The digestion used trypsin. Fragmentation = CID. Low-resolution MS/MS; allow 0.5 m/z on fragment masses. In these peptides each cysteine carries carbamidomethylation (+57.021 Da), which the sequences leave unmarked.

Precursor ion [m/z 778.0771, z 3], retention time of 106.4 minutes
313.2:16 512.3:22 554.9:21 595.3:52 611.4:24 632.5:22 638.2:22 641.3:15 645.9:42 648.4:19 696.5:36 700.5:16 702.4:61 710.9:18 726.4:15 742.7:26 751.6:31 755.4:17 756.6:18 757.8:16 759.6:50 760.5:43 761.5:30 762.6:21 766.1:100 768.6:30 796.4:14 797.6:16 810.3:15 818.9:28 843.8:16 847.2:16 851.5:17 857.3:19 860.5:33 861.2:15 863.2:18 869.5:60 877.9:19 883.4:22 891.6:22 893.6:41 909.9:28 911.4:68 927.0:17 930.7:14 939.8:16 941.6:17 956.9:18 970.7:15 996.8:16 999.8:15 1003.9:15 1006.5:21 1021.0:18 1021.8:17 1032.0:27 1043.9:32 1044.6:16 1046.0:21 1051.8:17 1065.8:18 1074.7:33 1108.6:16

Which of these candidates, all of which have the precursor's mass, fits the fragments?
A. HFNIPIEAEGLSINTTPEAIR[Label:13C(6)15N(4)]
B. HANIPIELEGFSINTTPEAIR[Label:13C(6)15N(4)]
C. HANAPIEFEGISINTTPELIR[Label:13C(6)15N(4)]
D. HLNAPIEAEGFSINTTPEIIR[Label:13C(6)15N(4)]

Choice A (HFNIPIEAEGLSINTTPEAIR[Label:13C(6)15N(4)]). Counting the matched b and y ions gives 15 for A, 12 for B, 2 for C and 4 for D.

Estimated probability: 99%
Fragment assignments: 512.3: b4 | 554.9: b10²⁺ | 595.3: y5 | 611.4: b11²⁺ | 641.3: y12²⁺ | 645.9: b12-H2O²⁺ | 696.5: y6 | 702.4: b13-H2O²⁺ | 759.6: b14-H2O²⁺ | 768.6: b14²⁺ | 797.6: y7 | 818.9: b15²⁺ | 851.5: b7 | 860.5: b16-H2O²⁺ | 869.5: b16²⁺ | 911.4: y8 | 1006.5: y9-H2O | 1074.7: b20²⁺ | 1108.6: b10